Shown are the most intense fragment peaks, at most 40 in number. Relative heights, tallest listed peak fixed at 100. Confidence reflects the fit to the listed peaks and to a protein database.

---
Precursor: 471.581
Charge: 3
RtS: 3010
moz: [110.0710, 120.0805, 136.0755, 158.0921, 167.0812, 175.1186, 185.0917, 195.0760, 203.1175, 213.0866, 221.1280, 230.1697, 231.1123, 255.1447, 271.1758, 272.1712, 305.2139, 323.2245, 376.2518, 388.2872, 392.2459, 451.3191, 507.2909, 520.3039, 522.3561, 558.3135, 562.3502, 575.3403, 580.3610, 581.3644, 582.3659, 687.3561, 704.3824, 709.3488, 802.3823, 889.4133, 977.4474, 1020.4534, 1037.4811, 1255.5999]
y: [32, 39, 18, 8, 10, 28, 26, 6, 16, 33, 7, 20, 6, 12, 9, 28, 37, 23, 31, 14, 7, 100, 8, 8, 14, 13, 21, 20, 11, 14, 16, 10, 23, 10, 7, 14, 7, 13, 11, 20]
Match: (tmtpro)-AMSDEFRPR, 0.99
Modified residues: a TMTpro tag on the N-terminus
Chemical formula: C54[13C]7H98N16[15N]2O18S
Matched intensity: 42%
Bond coverage: 6 of 8
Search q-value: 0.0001
Species: Mus musculus
Neutral mass: 1411.721 Da
Order taken from the database: S3-D4, F6-R7
Peaks accounted for: 120.0805: Imm-F, 158.0921: y1-NH3, 175.1186: y1, 255.1447: y2-NH3, 272.1712: y2, 305.2139: cleaved tag, 376.2518: b1, 507.2909: b2, 558.3135: y4-NH3, 575.3403: y4, 687.3561: y5-NH3, 704.3824: y5, 709.3488: b4, 802.3823: y6-NH3, 889.4133: y7-NH3, 1020.4534: y8-NH3, 1037.4811: y8

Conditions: The sample comes from Mus musculus. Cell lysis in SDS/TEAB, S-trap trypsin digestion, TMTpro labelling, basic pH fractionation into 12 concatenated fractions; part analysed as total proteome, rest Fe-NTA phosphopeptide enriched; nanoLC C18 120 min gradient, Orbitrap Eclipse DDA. The sample: material: chondrocytes; extract: total protein (unenriched); fraction: 10. Digested with trypsin.